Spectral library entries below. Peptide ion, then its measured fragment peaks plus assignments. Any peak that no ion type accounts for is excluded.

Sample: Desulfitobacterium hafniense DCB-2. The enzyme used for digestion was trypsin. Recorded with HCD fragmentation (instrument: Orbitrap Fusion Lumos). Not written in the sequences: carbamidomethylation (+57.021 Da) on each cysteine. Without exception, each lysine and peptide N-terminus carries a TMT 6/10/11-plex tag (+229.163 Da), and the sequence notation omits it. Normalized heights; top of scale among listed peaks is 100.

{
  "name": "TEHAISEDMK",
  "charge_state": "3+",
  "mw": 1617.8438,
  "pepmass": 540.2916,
  "MZ": [299.165, 460.264, 838.422, 597.323, 110.072, 507.320, 334.684, 668.361, 622.347, 376.278, 230.171, 751.390, 569.328, 951.507, 432.269, 640.365, 425.737, 331.220, 332.110, 820.413, 733.380, 217.083, 189.088, 434.742, 781.445, 201.124, 290.160, 1022.543, 442.254, 391.226],
  "h": [100, 69, 41, 38, 36, 31, 26, 22, 20, 18, 12, 11, 11, 7, 7, 5, 4, 4, 4, 4, 3, 3, 3, 2, 2, 2, 2, 2, 2, 1],
  "ann": ["b3^2+", "b2", "y5", "b3", "Imm-H", "y2", "b4^2+", "b4", "y3", "y1", "cleaved tag", "y4", "a3", "y6", "a2", "a4", "b6-18^2+", "b1", "int SED", "y5-18", "y4-18", "int SE", "int SE-28", "b6^2+", "b5", "int IS", "b3-18^2+", "y7", "b2-18", "b5^2+"]
}
Conf.: firm, 99%

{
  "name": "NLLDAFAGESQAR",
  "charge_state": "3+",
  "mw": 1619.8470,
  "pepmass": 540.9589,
  "MZ": [120.081, 685.410, 647.312, 756.447, 457.299, 230.171, 718.349, 461.248, 175.119, 344.214, 570.383, 590.290],
  "h": [100, 84, 47, 37, 34, 32, 32, 24, 15, 15, 12, 9],
  "ann": ["Imm-F", "b4", "y6", "b5", "b2", "cleaved tag", "y7", "y4", "y1", "b1", "b3", "y5"]
}
Conf.: firm, 99%

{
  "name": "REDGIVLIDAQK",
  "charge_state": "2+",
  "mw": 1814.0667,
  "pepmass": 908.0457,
  "MZ": [1240.713, 230.171, 630.343, 575.374, 376.277, 882.490, 1185.744, 1223.686, 783.422, 995.574, 690.401, 613.316, 504.336, 386.273, 670.338, 1015.637, 803.485, 1012.599, 1411.814, 916.568, 1097.691, 1125.685],
  "h": [100, 93, 82, 65, 49, 29, 27, 25, 23, 23, 21, 18, 16, 16, 14, 13, 13, 12, 10, 10, 9, 9],
  "ann": ["b9", "cleaved tag", "b3", "y3", "y1", "b6-17", "y9", "b9-17", "b5-17", "b7-17", "y4", "b3-17", "y2", "b1", "b4-17", "y7", "y5", "b7", "y11-18", "y6", "a8", "b8"]
}
Conf.: firm, 99%

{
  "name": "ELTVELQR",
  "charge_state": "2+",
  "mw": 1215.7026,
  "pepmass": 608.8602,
  "MZ": [472.299, 230.171, 801.458, 175.120, 573.347, 444.304, 359.214, 672.416, 416.263, 858.506, 331.219, 286.152, 745.422, 914.542, 555.336, 773.463, 158.093, 654.405, 102.055, 644.375, 644.420],
  "h": [100, 72, 52, 38, 37, 33, 26, 25, 20, 20, 16, 13, 10, 10, 10, 9, 8, 7, 6, 6, 6],
  "ann": ["b2", "cleaved tag", "b5", "y1", "b3", "a2", "b1", "b4", "y3", "y7", "a1", "y2-17", "y6", "b6", "b3-18", "a5", "y1-17", "b4-18", "Imm-E", "y5", "a4"]
}
Conf.: firm, 99%